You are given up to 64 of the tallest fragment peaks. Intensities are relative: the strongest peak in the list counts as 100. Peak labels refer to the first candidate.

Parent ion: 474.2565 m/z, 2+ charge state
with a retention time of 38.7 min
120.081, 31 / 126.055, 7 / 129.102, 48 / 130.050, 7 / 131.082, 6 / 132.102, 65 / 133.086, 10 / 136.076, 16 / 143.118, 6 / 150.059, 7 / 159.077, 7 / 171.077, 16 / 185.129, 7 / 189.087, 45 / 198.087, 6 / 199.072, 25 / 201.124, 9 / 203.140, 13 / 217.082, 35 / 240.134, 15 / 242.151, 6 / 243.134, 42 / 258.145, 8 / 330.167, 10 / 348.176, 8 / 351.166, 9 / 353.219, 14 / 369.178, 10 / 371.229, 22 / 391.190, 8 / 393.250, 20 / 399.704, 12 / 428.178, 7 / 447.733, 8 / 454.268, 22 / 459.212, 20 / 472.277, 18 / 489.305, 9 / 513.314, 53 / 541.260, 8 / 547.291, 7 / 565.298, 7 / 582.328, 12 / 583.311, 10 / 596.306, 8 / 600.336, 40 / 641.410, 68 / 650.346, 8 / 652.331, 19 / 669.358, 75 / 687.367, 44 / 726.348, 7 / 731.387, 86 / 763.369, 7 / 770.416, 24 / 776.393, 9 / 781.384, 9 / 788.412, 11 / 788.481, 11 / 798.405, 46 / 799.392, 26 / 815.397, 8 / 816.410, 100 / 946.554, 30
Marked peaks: b7 at 816.410, b6-H2O at 669.358, y1 at 132.102, b7-H2O at 798.405, internal SE-CO at 189.087, b6 at 687.367, y2-H2O at 243.134, b5 at 600.336, internal SE at 217.082, internal SE-H2O at 199.072, b4-H2O at 454.268, b3 at 371.229, y4-NH3 at 459.212, b4 at 472.277, b2-H2O at 240.134, b3-H2O at 353.219, b5-H2O at 582.328, b7-H2O^2+ at 399.704, a7 at 788.412, b5-NH3 at 583.311, y3-H2O at 330.167, y3 at 348.176, b2 at 258.145
Peptide matches:
1. KELTQSEL, probability 0.99
Mods: none
Elemental formula: C40H70N10O16
Calculated monoisotopic mass: 946.4971 Da
Precursor mass error: +1.4 ppm
Intensity explained: 51%
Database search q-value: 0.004
Taxon: Homo sapiens
Precursor neutral mass: 946.498 Da
Residues the ladder does not order: K1-E2

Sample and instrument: The biological material was derived from Homo sapiens. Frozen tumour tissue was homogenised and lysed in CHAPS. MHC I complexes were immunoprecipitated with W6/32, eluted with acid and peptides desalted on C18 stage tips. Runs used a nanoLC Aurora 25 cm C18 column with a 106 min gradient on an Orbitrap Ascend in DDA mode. Sample details: material: primary tumor tissue (large intestine); clinical group: colorectal adenocarcinoma; extract: HLA class I peptides (W6/32 immunoprecipitation). Note that the peptides were measured with no protease digestion. Recorded on Orbitrap Ascend.